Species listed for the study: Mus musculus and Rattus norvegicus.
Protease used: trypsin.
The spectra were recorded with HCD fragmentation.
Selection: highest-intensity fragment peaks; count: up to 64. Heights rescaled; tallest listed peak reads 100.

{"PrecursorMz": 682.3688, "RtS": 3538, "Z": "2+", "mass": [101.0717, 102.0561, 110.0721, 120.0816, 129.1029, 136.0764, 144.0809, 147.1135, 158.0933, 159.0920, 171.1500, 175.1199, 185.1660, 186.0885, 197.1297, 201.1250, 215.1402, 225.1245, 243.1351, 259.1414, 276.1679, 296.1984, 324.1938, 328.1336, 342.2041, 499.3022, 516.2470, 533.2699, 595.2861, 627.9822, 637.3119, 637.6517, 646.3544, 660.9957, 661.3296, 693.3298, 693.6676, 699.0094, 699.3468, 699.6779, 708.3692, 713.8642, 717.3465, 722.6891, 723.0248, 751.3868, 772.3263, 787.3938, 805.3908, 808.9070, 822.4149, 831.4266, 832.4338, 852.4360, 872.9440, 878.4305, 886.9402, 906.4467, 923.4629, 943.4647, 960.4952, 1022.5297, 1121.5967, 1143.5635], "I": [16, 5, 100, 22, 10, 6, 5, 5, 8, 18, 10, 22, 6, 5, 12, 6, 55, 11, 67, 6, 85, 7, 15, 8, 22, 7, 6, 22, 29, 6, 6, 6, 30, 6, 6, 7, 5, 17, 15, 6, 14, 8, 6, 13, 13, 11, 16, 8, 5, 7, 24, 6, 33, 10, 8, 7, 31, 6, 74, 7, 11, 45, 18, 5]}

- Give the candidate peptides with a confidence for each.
  ELVVTNLGFDTR (almost certain)

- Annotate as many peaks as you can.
  y2 276.1679, y8 923.4629, b2 243.1351, a2 215.1402, y9 1022.5297, y5 595.2861, y7 822.4149, b3 342.2041, imm. F 120.0816, y1 175.1199, y10 1121.5967, b3-18 324.1938, y6 708.3692, b2-18 225.1245, y1-17 158.0933, VT internal 201.1250, y2-17 259.1414, y7-17 805.3908, a1 102.0561

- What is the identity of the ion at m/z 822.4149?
  The peak at m/z 822.4149 is y7: the last 7 residues (NLGFDTR), charge 1+.

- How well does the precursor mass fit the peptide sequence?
  Computed m/z 682.3644, giving +6.4 ppm error.